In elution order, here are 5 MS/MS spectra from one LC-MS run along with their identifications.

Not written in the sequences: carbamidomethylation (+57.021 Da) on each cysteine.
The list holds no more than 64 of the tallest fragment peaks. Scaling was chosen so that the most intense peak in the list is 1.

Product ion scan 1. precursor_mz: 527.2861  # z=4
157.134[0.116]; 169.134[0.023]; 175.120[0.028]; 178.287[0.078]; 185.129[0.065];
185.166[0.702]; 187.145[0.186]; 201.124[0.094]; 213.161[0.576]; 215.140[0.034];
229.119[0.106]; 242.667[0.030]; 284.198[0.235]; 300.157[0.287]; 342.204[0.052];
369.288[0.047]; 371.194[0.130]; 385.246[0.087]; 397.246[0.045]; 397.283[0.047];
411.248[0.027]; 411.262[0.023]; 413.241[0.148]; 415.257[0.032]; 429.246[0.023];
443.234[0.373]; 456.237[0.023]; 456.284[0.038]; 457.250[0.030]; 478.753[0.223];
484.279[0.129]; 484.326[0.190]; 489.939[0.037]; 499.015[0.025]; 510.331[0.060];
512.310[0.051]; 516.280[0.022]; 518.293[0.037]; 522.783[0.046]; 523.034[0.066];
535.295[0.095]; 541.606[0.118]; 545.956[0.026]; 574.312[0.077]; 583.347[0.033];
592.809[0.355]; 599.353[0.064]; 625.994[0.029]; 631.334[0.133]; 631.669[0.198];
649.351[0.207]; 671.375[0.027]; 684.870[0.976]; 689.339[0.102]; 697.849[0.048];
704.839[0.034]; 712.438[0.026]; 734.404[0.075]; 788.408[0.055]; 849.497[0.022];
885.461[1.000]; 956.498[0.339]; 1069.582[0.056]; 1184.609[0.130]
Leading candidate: TIKEYADHIWHIDPVRL (strong, 90%)
Annotated peaks:
157.134[0.116] (unknown); 169.134[0.023] (unknown); 175.120[0.028] (unknown); 178.287[0.078] (unknown); 185.129[0.065] (unknown);
185.166[0.702] (unknown); 187.145[0.186] (a2); 201.124[0.094] (unknown); 213.161[0.576] (unknown); 215.140[0.034] (b2);
229.119[0.106] (unknown); 242.667[0.030] (y4++); 284.198[0.235] (unknown); 300.157[0.287] (unknown); 342.204[0.052] (unknown);
369.288[0.047] (unknown); 371.194[0.130] (unknown); 385.246[0.087] (unknown); 397.246[0.045] (unknown); 397.283[0.047] (unknown);
411.248[0.027] (unknown); 411.262[0.023] (unknown); 413.241[0.148] (unknown); 415.257[0.032] (unknown); 429.246[0.023] (y10+++);
443.234[0.373] (unknown); 456.237[0.023] (unknown); 456.284[0.038] (unknown); 457.250[0.030] (unknown); 478.753[0.223] (unknown);
484.279[0.129] (unknown); 484.326[0.190] (y4); 489.939[0.037] (unknown); 499.015[0.025] (unknown); 510.331[0.060] (unknown);
512.310[0.051] (unknown); 516.280[0.022] (unknown); 518.293[0.037] (y8++); 522.783[0.046] (prec-H2O++++); 523.034[0.066] (prec-NH3++++);
535.295[0.095] (unknown); 541.606[0.118] (b13+++); 545.956[0.026] (unknown); 574.312[0.077] (unknown); 583.347[0.033] (unknown);
592.809[0.355] (unknown); 599.353[0.064] (y5); 625.994[0.029] (unknown); 631.334[0.133] (y15+++); 631.669[0.198] (y15+++ 13C);
649.351[0.207] (unknown); 671.375[0.027] (unknown); 684.870[0.976] (unknown); 689.339[0.102] (unknown); 697.849[0.048] (b11++);
704.839[0.034] (unknown); 712.438[0.026] (y6); 734.404[0.075] (unknown); 788.408[0.055] (unknown); 849.497[0.022] (y7);
885.461[1.000] (unknown); 956.498[0.339] (unknown); 1069.582[0.056] (unknown); 1184.609[0.130] (unknown)
Likely interfering peptide: LVAIDIAPVDYHVR [z=3] - 175.120 -> y1; 213.161 -> b2; 284.198 -> b3; 397.283 -> b4; 411.248 -> y3; 512.310 -> b5; 574.312 -> y4; 689.339 -> y5; 788.408 -> y6; 885.461 -> y7; 956.498 -> y8; 1069.582 -> y9; 1184.609 -> y10

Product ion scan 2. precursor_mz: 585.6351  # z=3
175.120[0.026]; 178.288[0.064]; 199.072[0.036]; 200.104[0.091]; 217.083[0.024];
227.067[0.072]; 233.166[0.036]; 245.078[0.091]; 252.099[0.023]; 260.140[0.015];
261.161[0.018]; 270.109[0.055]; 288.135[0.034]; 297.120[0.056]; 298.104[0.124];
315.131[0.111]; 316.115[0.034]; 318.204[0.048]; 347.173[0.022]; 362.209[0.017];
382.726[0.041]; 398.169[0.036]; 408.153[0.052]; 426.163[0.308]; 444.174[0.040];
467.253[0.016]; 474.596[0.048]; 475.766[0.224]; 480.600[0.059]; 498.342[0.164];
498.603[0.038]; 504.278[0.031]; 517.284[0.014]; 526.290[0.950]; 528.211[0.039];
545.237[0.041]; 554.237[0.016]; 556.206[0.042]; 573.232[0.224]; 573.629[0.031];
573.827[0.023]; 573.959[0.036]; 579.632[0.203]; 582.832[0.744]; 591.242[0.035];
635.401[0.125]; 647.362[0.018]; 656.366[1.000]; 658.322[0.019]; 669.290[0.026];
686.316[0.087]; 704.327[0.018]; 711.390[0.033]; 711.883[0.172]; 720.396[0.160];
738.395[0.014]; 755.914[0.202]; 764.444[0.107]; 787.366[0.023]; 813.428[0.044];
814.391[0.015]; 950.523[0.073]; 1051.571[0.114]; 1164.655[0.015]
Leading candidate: EDAQFITWEHPLIR (very strong, 99%)
Annotated peaks:
175.120[0.026] (y1); 178.288[0.064] (unknown); 199.072[0.036] (unknown); 200.104[0.091] (int. AQ); 217.083[0.024] (a2);
227.067[0.072] (b2-H2O); 233.166[0.036] (int. FI-CO); 245.078[0.091] (b2); 252.099[0.023] (unknown); 260.140[0.015] (int. TW-CO);
261.161[0.018] (int. FI); 270.109[0.055] (unknown); 288.135[0.034] (int. TW); 297.120[0.056] (unknown); 298.104[0.124] (b3-H2O);
315.131[0.111] (int. DAQ); 316.115[0.034] (b3); 318.204[0.048] (y5++); 347.173[0.022] (int. AQF); 362.209[0.017] (int. FIT);
382.726[0.041] (y6++); 398.169[0.036] (unknown); 408.153[0.052] (unknown); 426.163[0.308] (b4-H2O); 444.174[0.040] (b4);
467.253[0.016] (y7-NH3++); 474.596[0.048] (unknown); 475.766[0.224] (y7++); 480.600[0.059] (y11+++); 498.342[0.164] (y4);
498.603[0.038] (unknown); 504.278[0.031] (y12+++); 517.284[0.014] (y8-H2O++); 526.290[0.950] (y8++); 528.211[0.039] (unknown);
545.237[0.041] (unknown); 554.237[0.016] (int. TWEH); 556.206[0.042] (unknown); 573.232[0.224] (b5-H2O); 573.629[0.031] (unknown);
573.827[0.023] (y9-H2O++); 573.959[0.036] (unknown); 579.632[0.203] (prec-H2O+++); 582.832[0.744] (y9++); 591.242[0.035] (b5);
635.401[0.125] (y5); 647.362[0.018] (y10-H2O++); 656.366[1.000] (y10++); 658.322[0.019] (unknown); 669.290[0.026] (b11-NH3++);
686.316[0.087] (b6-H2O); 704.327[0.018] (b6); 711.390[0.033] (y11-H2O++); 711.883[0.172] (y11-NH3++); 720.396[0.160] (y11++);
738.395[0.014] (unknown); 755.914[0.202] (y12++); 764.444[0.107] (y6); 787.366[0.023] (b7-H2O); 813.428[0.044] (y13++);
814.391[0.015] (unknown); 950.523[0.073] (y7); 1051.571[0.114] (y8); 1164.655[0.015] (y9)

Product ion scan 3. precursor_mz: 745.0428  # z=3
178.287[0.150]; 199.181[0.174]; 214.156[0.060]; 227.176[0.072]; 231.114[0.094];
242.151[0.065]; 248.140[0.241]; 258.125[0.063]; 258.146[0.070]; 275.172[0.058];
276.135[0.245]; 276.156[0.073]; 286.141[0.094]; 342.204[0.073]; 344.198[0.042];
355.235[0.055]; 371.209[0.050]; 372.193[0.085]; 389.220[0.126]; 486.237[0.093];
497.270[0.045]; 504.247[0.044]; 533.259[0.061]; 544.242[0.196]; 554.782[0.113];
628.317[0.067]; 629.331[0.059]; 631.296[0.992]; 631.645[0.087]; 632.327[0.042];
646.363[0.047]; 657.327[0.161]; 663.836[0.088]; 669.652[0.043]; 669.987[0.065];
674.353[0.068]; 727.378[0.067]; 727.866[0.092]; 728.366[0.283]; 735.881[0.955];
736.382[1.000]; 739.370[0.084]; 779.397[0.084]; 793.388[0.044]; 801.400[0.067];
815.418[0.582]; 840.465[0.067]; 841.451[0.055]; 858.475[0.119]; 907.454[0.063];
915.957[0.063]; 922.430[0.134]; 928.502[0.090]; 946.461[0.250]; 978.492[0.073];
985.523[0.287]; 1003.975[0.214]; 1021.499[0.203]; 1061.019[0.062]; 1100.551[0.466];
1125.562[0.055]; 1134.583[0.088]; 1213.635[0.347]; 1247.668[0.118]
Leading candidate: LLDPNRFHDFAQFVEEQK (very strong, 99%)
Annotated peaks:
178.287[0.150] (unknown); 199.181[0.174] (a2); 214.156[0.060] (unknown); 227.176[0.072] (b2); 231.114[0.094] (unknown);
242.151[0.065] (unknown); 248.140[0.241] (unknown); 258.125[0.063] (y4-H2O++); 258.146[0.070] (y2-NH3); 275.172[0.058] (y2);
276.135[0.245] (unknown); 276.156[0.073] (unknown); 286.141[0.094] (unknown); 342.204[0.073] (b3); 344.198[0.042] (unknown);
355.235[0.055] (unknown); 371.209[0.050] (unknown); 372.193[0.085] (unknown); 389.220[0.126] (unknown); 486.237[0.093] (unknown);
497.270[0.045] (b8++); 504.247[0.044] (unknown); 533.259[0.061] (y4); 544.242[0.196] (unknown); 554.782[0.113] (b9++);
628.317[0.067] (b10++); 629.331[0.059] (unknown); 631.296[0.992] (unknown); 631.645[0.087] (unknown); 632.327[0.042] (y5);
646.363[0.047] (unknown); 657.327[0.161] (unknown); 663.836[0.088] (b11++); 669.652[0.043] (y16+++); 669.987[0.065] (y16+++ 13C);
674.353[0.068] (unknown); 727.378[0.067] (unknown); 727.866[0.092] (b12++); 728.366[0.283] (unknown); 735.881[0.955] (unknown);
736.382[1.000] (unknown); 739.370[0.084] (prec-NH3+++); 779.397[0.084] (y6); 793.388[0.044] (unknown); 801.400[0.067] (b13++);
815.418[0.582] (unknown); 840.465[0.067] (unknown); 841.451[0.055] (unknown); 858.475[0.119] (unknown); 907.454[0.063] (y7);
915.957[0.063] (unknown); 922.430[0.134] (unknown); 928.502[0.090] (unknown); 946.461[0.250] (y15++); 978.492[0.073] (y8);
985.523[0.287] (unknown); 1003.975[0.214] (y16++); 1021.499[0.203] (unknown); 1061.019[0.062] (unknown); 1100.551[0.466] (unknown);
1125.562[0.055] (y9); 1134.583[0.088] (unknown); 1213.635[0.347] (unknown); 1247.668[0.118] (unknown)

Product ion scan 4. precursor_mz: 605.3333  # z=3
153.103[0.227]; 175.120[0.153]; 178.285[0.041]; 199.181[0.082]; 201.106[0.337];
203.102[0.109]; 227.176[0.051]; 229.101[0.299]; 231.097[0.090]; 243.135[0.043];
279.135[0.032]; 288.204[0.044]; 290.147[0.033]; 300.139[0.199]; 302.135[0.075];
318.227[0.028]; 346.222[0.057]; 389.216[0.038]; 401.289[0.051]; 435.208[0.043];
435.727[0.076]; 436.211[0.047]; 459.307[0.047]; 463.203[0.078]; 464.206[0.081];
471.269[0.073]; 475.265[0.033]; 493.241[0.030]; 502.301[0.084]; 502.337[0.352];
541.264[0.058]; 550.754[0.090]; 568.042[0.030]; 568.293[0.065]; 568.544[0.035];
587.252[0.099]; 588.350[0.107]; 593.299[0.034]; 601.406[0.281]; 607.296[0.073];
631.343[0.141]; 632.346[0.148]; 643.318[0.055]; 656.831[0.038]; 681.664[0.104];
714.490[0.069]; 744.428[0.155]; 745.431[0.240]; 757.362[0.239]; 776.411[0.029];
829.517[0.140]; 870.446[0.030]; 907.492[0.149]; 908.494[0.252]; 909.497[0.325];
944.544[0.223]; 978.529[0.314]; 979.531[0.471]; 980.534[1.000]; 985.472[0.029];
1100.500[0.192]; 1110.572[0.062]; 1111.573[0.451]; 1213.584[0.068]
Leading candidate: RNTVGDNLDDLVTILR (very strong, 99%)
Annotated peaks:
153.103[0.227] (unknown); 175.120[0.153] (y1); 178.285[0.041] (unknown); 199.181[0.082] (unknown); 201.106[0.337] (unknown);
203.102[0.109] (unknown); 227.176[0.051] (unknown); 229.101[0.299] (unknown); 231.097[0.090] (unknown); 243.135[0.043] (unknown);
279.135[0.032] (unknown); 288.204[0.044] (y2); 290.147[0.033] (unknown); 300.139[0.199] (unknown); 302.135[0.075] (unknown);
318.227[0.028] (unknown); 346.222[0.057] (unknown); 389.216[0.038] (unknown); 401.289[0.051] (y3); 435.208[0.043] (unknown);
435.727[0.076] (b8++); 436.211[0.047] (unknown); 459.307[0.047] (unknown); 463.203[0.078] (unknown); 464.206[0.081] (unknown);
471.269[0.073] (b4); 475.265[0.033] (unknown); 493.241[0.030] (b9++); 502.301[0.084] (unknown); 502.337[0.352] (y4);
541.264[0.058] (unknown); 550.754[0.090] (b10++); 568.042[0.030] (unknown); 568.293[0.065] (unknown); 568.544[0.035] (unknown);
587.252[0.099] (unknown); 588.350[0.107] (unknown); 593.299[0.034] (unknown); 601.406[0.281] (y5); 607.296[0.073] (b11++);
631.343[0.141] (unknown); 632.346[0.148] (unknown); 643.318[0.055] (b6); 656.831[0.038] (b12++); 681.664[0.104] (unknown);
714.490[0.069] (y6); 744.428[0.155] (unknown); 745.431[0.240] (unknown); 757.362[0.239] (b7); 776.411[0.029] (unknown);
829.517[0.140] (y7); 870.446[0.030] (b8); 907.492[0.149] (prec++); 908.494[0.252] (unknown); 909.497[0.325] (unknown);
944.544[0.223] (y8); 978.529[0.314] (unknown); 979.531[0.471] (unknown); 980.534[1.000] (unknown); 985.472[0.029] (b9);
1100.500[0.192] (b10); 1110.572[0.062] (unknown); 1111.573[0.451] (unknown); 1213.584[0.068] (b11)

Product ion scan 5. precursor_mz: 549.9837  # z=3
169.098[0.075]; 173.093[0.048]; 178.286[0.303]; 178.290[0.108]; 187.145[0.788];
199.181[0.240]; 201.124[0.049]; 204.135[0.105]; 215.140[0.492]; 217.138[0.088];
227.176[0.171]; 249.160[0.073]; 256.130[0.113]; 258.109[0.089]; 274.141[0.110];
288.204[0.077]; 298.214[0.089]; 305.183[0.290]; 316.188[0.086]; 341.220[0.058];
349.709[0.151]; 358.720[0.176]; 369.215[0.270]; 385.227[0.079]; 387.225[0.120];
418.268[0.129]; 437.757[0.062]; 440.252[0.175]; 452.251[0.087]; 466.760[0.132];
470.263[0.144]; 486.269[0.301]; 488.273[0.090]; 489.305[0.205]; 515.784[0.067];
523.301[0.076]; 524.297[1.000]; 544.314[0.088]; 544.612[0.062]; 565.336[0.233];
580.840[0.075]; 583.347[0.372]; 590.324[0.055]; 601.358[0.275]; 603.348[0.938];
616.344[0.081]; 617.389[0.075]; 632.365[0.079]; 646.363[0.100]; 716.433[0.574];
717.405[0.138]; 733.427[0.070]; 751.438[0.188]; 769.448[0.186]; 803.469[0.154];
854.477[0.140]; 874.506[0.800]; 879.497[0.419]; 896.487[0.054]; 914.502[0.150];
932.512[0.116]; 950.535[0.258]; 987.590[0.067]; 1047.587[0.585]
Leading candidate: TLTATLPAYLNALTGK (very strong, 99%)
Annotated peaks:
169.098[0.075] (int. PA); 173.093[0.048] (int. TA); 178.286[0.303] (unknown); 178.290[0.108] (unknown); 187.145[0.788] (a2);
199.181[0.240] (unknown); 201.124[0.049] (y4-NH3++); 204.135[0.105] (y2); 215.140[0.492] (b2); 217.138[0.088] (unknown);
227.176[0.171] (unknown); 249.160[0.073] (unknown); 256.130[0.113] (int. TAT-H2O); 258.109[0.089] (unknown); 274.141[0.110] (int. TAT);
288.204[0.077] (unknown); 298.214[0.089] (unknown); 305.183[0.290] (y3); 316.188[0.086] (b3); 341.220[0.058] (unknown);
349.709[0.151] (unknown); 358.720[0.176] (y7++); 369.215[0.270] (b4-H2O); 385.227[0.079] (unknown); 387.225[0.120] (b4);
418.268[0.129] (y4); 437.757[0.062] (unknown); 440.252[0.175] (y8++); 452.251[0.087] (unknown); 466.760[0.132] (unknown);
470.263[0.144] (b5-H2O); 486.269[0.301] (unknown); 488.273[0.090] (b5); 489.305[0.205] (y5); 515.784[0.067] (y10-NH3++);
523.301[0.076] (unknown); 524.297[1.000] (y10++); 544.314[0.088] (prec-NH3+++); 544.612[0.062] (unknown); 565.336[0.233] (unknown);
580.840[0.075] (y11++); 583.347[0.372] (b6-H2O); 590.324[0.055] (unknown); 601.358[0.275] (b6); 603.348[0.938] (y6);
616.344[0.081] (unknown); 617.389[0.075] (unknown); 632.365[0.079] (unknown); 646.363[0.100] (unknown); 716.433[0.574] (y7);
717.405[0.138] (y14++); 733.427[0.070] (unknown); 751.438[0.188] (b8-H2O); 769.448[0.186] (b8); 803.469[0.154] (unknown);
854.477[0.140] (unknown); 874.506[0.800] (unknown); 879.497[0.419] (y8); 896.487[0.054] (unknown); 914.502[0.150] (b9-H2O);
932.512[0.116] (b9); 950.535[0.258] (y9); 987.590[0.067] (unknown); 1047.587[0.585] (y10)

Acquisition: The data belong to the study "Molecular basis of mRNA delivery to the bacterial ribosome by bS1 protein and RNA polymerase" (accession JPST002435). Source species: Escherichia coli. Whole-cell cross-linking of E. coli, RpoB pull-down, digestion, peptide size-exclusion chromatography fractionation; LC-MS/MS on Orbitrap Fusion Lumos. Sample details: fraction: peptide SEC fraction 10. The digestion used trypsin. Spectra were acquired by HCD fragmentation; the instrument was Orbitrap Fusion Lumos.